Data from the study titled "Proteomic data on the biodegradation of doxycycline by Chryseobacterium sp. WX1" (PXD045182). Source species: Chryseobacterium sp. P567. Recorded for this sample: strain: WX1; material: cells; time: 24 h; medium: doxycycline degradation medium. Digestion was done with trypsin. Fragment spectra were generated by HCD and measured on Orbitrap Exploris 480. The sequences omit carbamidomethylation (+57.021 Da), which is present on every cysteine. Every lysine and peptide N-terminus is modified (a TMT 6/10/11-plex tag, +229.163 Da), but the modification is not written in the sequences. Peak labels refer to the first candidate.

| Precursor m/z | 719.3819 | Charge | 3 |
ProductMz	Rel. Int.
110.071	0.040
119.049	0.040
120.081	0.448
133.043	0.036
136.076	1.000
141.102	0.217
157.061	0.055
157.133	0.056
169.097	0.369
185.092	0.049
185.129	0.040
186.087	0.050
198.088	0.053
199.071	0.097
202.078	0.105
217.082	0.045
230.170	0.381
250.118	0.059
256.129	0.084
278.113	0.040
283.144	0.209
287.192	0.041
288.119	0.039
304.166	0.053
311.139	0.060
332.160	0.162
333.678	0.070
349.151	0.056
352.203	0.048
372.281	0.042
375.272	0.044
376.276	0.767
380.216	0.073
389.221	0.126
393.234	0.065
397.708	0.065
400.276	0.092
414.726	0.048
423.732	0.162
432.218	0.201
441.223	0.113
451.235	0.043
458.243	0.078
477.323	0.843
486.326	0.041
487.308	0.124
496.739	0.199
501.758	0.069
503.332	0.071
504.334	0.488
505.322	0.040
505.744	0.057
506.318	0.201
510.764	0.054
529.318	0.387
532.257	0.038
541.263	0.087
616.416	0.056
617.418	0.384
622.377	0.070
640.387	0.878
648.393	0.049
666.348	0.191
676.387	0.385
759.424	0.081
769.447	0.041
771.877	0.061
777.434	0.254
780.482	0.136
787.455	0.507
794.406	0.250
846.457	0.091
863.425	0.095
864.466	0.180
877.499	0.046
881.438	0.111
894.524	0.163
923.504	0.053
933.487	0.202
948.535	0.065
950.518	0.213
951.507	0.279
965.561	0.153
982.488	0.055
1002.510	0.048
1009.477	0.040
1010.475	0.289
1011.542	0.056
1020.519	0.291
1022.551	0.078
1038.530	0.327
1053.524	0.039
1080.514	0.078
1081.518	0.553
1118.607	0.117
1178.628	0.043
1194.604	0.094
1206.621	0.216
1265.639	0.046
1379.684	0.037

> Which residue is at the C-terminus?
Lysine, symbol K.

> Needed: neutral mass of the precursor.
Mass (neutral) 2155.124 Da, computed as (m/z − 1.00728) × 3.

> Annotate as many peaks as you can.
376.276 [y1]; 477.323 [y2]; 640.387 [y3]; 787.455 [y4]; 950.518 [y5]; 1118.607 [y7]; 287.192 [b1]; 400.276 [b2]; 529.318 [b3]; 676.387 [b4]; 777.434 [b5]; 864.466 [b6]; 951.507 [b7]; 1038.530 [b8]; 1206.621 [b10]; 622.377 [y3-18]; 769.447 [y4-18]; 759.424 [b5-18]; 846.457 [b6-18]; 933.487 [b7-18]; 1020.519 [b8-18]; 372.281 [a2]; 648.393 [a4]; 923.504 [a7]; 1178.628 [a10]; 141.102 [int. PA-28]; 169.097 [int. PA]; 185.092 [int. SP]; 256.129 [int. SPA]; 283.144 [int. YF-28]; 311.139 [int. YF]; 332.160 [int. PAY]; 120.081 [F immonium]; 136.076 [Y immonium]; 230.170 [tag ion]

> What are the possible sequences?
GIEFTSSSPAYFYTK [very high, 98%]

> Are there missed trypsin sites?
The peptide contains none.

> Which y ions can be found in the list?
y1, y2, y3, y4, y5 and y7.